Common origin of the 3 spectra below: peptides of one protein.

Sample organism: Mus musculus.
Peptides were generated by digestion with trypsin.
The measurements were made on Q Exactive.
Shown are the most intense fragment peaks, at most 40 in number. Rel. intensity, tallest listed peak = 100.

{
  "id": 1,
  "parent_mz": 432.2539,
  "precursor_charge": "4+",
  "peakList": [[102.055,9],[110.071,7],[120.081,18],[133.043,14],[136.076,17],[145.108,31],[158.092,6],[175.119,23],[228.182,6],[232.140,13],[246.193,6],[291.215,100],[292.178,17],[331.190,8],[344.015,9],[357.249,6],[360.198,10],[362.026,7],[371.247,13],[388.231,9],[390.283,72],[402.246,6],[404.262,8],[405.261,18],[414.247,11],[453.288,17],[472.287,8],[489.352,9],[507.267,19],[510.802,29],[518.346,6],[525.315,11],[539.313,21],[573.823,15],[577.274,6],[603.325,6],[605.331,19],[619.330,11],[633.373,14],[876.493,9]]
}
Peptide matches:
- [iTRAQ4plex]-FLIDK[iTRAQ4plex]N[Deamidated]GC[Carbamidomethyl]VVK[iTRAQ4plex] [high, 99%]
Explained peaks:
y1 +K[iTRAQ4plex] 291.215
y2 +V 390.283
y3 +V 489.352
y9^4+ 331.190
b1 +[iTRAQ4plex]-F 292.178
b2 +L 405.261
b3 +I 518.346
b4 +D 633.373
b5^2+ +K[iTRAQ4plex] 453.288
b6^2+ +N[Deamidated] 510.802
b7^2+ +G 539.313
b8^2+ +C[Carbamidomethyl] 619.330
internal-DK[iTRAQ4plex] 388.231
imm. F 120.081
imm. C(cam) 133.043
tag ion 145.108

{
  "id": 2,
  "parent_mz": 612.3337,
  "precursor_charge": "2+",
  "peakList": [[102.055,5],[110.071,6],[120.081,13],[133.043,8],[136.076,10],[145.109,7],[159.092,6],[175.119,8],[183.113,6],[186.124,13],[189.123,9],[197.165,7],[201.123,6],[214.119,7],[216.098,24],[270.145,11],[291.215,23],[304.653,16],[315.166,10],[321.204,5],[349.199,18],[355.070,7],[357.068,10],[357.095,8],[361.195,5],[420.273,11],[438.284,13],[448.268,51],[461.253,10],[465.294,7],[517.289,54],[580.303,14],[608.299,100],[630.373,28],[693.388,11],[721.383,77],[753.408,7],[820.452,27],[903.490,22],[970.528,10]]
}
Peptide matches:
- [iTRAQ4plex]-GFVC[Carbamidomethyl]IVTNVA [high, 99%]
Explained peaks:
y2 +VA 189.123
b2 +[iTRAQ4plex]-GF 349.199
b3 +V 448.268
b4 +C[Carbamidomethyl] 608.299
b5 +I 721.383
b6 +V 820.452
b7-H2O 903.490
a2 321.204
a3 420.273
a4 580.303
a5 693.388
internal-VT-H2O 183.113
internal-NV-CO 186.124
internal-VT 201.123
internal-NV 214.119
internal-TN 216.098
internal-VTN 315.166
imm. F 120.081
imm. C(cam) 133.043
tag ion 145.109

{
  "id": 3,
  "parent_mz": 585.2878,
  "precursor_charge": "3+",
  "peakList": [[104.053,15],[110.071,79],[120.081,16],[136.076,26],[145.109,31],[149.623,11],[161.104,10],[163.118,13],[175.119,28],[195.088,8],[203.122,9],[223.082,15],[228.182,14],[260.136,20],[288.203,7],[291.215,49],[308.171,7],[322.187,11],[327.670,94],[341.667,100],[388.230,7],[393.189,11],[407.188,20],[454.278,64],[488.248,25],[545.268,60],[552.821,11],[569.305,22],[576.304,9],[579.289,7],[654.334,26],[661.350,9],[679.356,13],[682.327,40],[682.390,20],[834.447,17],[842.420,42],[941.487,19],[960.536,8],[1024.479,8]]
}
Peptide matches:
- [iTRAQ4plex]-DIDGHMVC[Carbamidomethyl]LDK[iTRAQ4plex]Y [high, 99%]
Explained peaks:
y2 +K[iTRAQ4plex]Y 454.278
y3 +D 569.305
y4 +L 682.390
y5 +C[Carbamidomethyl] 842.420
y6 +V 941.487
b1 +[iTRAQ4plex]-D 260.136
b3 +ID 488.248
b4 +G 545.268
b5 +H 682.327
b5^2+ 341.667
b6^2+ +M 407.188
a5 654.334
precursor-H2O^3+ 579.289
internal-GH 195.088
internal-DK[iTRAQ4plex] 388.230
internal-C[Carbamidomethyl]LDK[iTRAQ4plex] 661.350
imm. M 104.053
imm. H 110.071
imm. Y 136.076
tag ion 145.109

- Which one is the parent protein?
  Phospholipid hydroperoxide glutathione peroxidase GPX4 (Gpx4, O70325).

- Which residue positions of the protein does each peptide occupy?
  DIDGHMVCLDKY (48-59), GFVCIVTNVA (61-70), FLIDKNGCVVK (168-178).

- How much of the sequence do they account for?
  A total of 33 of 197 residues (17%).